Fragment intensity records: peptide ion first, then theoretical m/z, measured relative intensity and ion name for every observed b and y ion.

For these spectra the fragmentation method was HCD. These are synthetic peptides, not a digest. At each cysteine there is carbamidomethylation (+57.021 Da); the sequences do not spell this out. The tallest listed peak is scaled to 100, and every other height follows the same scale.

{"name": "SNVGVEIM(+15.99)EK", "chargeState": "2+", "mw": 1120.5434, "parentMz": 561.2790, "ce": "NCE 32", "mz_array": [202.08, 821.41, 665.32, 147.11, 423.19, 920.48, 536.27, 764.39, 301.15, 358.17, 276.16, 382.70, 457.24, 460.74], "intensity_array": [100, 61, 28, 21, 16, 15, 14, 11, 9, 6, 3, 1, 1, 1], "annotation": ["b2+", "y7+", "y5+", "y1+", "y3+", "y8+", "y4+", "y6+", "b3+", "b4+", "y2+", "y6++", "b5+", "y8++"]}

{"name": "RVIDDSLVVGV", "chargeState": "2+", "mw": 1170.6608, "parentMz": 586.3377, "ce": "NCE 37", "mz_array": [799.43, 898.50, 686.35, 175.11, 599.31, 484.29, 118.09, 274.18, 997.57, 1054.59, 369.26], "intensity_array": [100, 71, 41, 30, 27, 18, 13, 10, 6, 5, 2], "annotation": ["b7+", "b8+", "b6+", "y2+", "b5+", "b4+", "y1+", "y3+", "b9+", "b10+", "b3+"]}

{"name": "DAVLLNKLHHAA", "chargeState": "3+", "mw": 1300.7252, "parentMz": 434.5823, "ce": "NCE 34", "mz_array": [298.15, 187.07, 508.80, 452.26, 790.43, 435.21, 395.72, 676.39, 903.52, 548.29, 558.34, 161.09, 286.14, 399.22, 338.70, 593.86, 1016.60], "intensity_array": [100, 96, 92, 85, 70, 65, 50, 41, 41, 39, 35, 33, 27, 12, 9, 8, 6], "annotation": ["y3+", "b2+", "y9++", "y8++", "y7+", "y4+", "y7++", "y6+", "y8+", "y5+", "y10++", "y2+", "b3+", "b4+", "y6++", "y11++", "y9+"]}

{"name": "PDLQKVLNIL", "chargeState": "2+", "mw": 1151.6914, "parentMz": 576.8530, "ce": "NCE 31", "mz_array": [908.52, 213.09, 454.23, 454.76, 794.48, 681.39, 245.19, 132.10, 827.53, 326.17, 1055.65, 511.31, 699.48, 940.62], "intensity_array": [100, 69, 48, 47, 42, 38, 29, 27, 25, 21, 20, 19, 14, 12], "annotation": ["b8+", "b2+", "b4+", "b8++", "b7+", "b6+", "y2+", "y1+", "y7+", "b3+", "y9+", "b9++", "y6+", "y8+"]}

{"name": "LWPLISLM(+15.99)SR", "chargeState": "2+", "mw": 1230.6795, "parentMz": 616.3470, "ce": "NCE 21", "mz_array": [466.77, 932.52, 300.17, 609.30, 722.39, 559.80, 623.39, 835.47, 510.31, 522.27], "intensity_array": [100, 57, 32, 6, 5, 3, 2, 2, 1, 1], "annotation": ["y8++", "y8+", "b2+", "y5+", "y6+", "y9++", "b5+", "y7+", "b4+", "y4+"]}

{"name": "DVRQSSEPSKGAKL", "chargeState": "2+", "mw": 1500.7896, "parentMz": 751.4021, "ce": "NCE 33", "mz_array": [693.89, 685.85, 802.37, 260.20, 621.81, 388.26, 700.44, 586.29, 1114.55, 986.45, 1242.61, 371.20, 331.23, 1171.57, 516.35, 644.35, 673.33], "intensity_array": [100, 94, 64, 39, 36, 34, 27, 25, 25, 15, 12, 10, 8, 6, 5, 5, 4], "annotation": ["y13++", "b13++", "b7+", "y2+", "b12++", "y4+", "y7+", "b5+", "b10+", "b9+", "b12+", "b3+", "y3+", "b11+", "y5+", "y12++", "b6+"]}

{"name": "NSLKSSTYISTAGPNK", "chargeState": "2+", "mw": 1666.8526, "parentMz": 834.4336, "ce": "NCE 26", "mz_array": [1225.61, 315.17, 677.35, 787.43, 733.90, 1138.57, 1353.70, 415.23, 674.35, 950.49, 1051.54, 530.29, 202.08, 358.21, 994.52, 777.41, 443.26, 486.27, 1253.64, 881.44, 617.33, 147.11, 1182.60], "intensity_array": [100, 44, 41, 33, 32, 32, 30, 27, 27, 20, 20, 19, 18, 15, 14, 12, 11, 10, 8, 7, 3, 2, 2], "annotation": ["y12+", "b3+", "y13++", "y8+", "y14++", "y11+", "y13+", "y4+", "y7+", "y9+", "y10+", "b5+", "b2+", "y3+", "b9+", "y15++", "b4+", "y5+", "b12+", "b8+", "b6+", "y1+", "b11+"]}

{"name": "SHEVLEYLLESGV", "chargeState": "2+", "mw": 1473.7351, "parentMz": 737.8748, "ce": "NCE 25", "mz_array": [971.48, 262.14, 1084.57, 542.79, 486.25, 858.40, 1213.61, 607.31, 391.18, 175.11, 695.34, 504.27, 118.09, 566.29, 453.21, 650.82, 429.70, 617.35, 354.14, 780.41, 225.10, 679.34, 1300.64, 909.46, 1022.54, 1357.66], "intensity_array": [100, 77, 57, 56, 54, 49, 44, 41, 34, 30, 29, 23, 16, 14, 13, 13, 9, 9, 7, 7, 5, 5, 5, 2, 1, 1], "annotation": ["b8+", "y3+", "b9+", "b9++", "b8++", "b7+", "b10+", "b10++", "y4+", "y2+", "b6+", "y5+", "y1+", "b5+", "b4+", "b11++", "b7++", "y6+", "b3+", "y7+", "b2+", "b12++", "b11+", "y8+", "y9+", "b12+"]}

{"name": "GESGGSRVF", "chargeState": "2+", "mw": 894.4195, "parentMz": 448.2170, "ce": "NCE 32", "mz_array": [709.36, 622.33, 187.07, 565.31, 508.29, 166.09, 274.10, 421.26, 631.28, 265.15], "intensity_array": [100, 53, 34, 31, 12, 10, 3, 3, 3, 2], "annotation": ["y7+", "y6+", "b2+", "y5+", "y4+", "y1+", "b3+", "y3+", "b7+", "y2+"]}

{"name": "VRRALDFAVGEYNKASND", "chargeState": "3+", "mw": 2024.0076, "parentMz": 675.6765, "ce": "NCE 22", "mz_array": [356.22, 810.44, 514.80, 607.84, 845.95, 1314.60, 248.09, 746.39, 134.04, 689.37, 465.27, 335.12, 406.16, 889.47, 534.25, 543.31, 997.42, 429.75, 648.29, 298.70], "intensity_array": [100, 22, 15, 15, 15, 14, 13, 13, 9, 9, 8, 6, 5, 5, 4, 4, 4, 3, 3, 2], "annotation": ["b6++", "b14++", "b9++", "b11++", "b15++", "y12+", "y2+", "b13++", "y1+", "b12++", "b8++", "y3+", "y4+", "b16++", "y5+", "b10++", "y9+", "b7++", "y6+", "b5++"]}